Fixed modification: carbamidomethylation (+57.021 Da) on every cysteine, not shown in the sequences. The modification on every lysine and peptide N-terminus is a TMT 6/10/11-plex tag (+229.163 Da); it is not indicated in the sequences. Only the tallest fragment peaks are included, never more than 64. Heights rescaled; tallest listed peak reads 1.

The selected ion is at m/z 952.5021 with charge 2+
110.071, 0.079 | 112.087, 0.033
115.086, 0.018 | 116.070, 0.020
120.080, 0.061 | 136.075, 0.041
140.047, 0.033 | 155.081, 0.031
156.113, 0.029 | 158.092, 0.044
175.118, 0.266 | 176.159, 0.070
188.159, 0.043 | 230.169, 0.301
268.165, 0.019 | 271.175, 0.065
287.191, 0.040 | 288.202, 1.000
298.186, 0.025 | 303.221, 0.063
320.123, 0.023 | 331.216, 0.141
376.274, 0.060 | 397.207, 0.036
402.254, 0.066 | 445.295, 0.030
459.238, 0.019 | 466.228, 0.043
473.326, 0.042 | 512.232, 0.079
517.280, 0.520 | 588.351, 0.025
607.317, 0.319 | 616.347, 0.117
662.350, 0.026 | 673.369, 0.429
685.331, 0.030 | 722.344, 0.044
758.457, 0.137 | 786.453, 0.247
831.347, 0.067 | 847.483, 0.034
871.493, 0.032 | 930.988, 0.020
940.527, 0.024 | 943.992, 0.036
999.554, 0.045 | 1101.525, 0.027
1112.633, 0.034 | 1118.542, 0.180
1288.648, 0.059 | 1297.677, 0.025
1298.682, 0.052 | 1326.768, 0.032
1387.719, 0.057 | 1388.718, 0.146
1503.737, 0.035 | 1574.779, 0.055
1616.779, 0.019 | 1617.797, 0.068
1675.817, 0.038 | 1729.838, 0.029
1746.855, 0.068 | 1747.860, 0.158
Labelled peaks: 112.087 (Imm-R-NH3); 120.080 (Imm-F); 155.081 (int. PG); 158.092 (y1-NH3); 175.118 (y1); 230.169 (intact tag); 268.165 (int. GIP); 271.175 (y2-NH3); 288.202 (y2); 303.221 (a1); 320.123 (int. DFG); 331.216 (b1); 397.207 (int. PGLE); 402.254 (b2); 512.232 (int. PGLED); 517.280 (b3); 588.351 (a4); 607.317 (y5); 616.347 (b4); 673.369 (b5); 722.344 (y6); 758.457 (a6); 786.453 (b6); 940.527 (b8); 943.992 (precursor-NH3^2+); 1101.525 (y10-NH3); 1118.542 (y10); 1288.648 (y12); 1297.677 (b11); 1387.719 (y13); 1616.779 (b14)
Peptide call: TADVGIPGLEDFGDLR, very high
Mods: only the fixed ones | Elemental formula: C81[13C]4H135N20[15N]O28 | Calculated mass: 1902.9890 Da | Protein: Calponin-homology (CH) domain-containing protein (NEMVEDRAFT_v1g239614, A7RNL3) | Protein positions: 2255-2270 | Measured neutral mass: 1902.990 Da | Peptide ends: one end was not made by the enzyme | Order not shown by the fragments: P7-G8, L9-E10, F12-D14

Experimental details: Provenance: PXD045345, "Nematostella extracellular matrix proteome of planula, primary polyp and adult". Species sampled: Nematostella vectensis. Conditions of this sample: material: decellularized mesoglea (extracellular matrix). The peptides come from proteins digested with trypsin. Acquisition instrument: Q Exactive.